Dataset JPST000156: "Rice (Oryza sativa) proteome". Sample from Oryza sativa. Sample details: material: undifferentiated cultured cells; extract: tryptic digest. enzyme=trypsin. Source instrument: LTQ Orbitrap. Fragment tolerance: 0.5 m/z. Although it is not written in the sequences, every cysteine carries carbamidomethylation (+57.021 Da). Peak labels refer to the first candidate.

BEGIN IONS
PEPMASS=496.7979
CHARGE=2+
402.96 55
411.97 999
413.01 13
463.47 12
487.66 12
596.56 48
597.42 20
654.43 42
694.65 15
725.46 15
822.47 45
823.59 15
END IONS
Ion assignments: 654.43: y6, 822.47: y8, 411.97: y8²⁺, 402.96: y8-H2O²⁺, 823.59: y8 isotope
Best match: GLPAGTIHVK (0.90)
PTMs: none
Elemental formula: C45H77N13O12
Precursor mass error: -0.2 ppm
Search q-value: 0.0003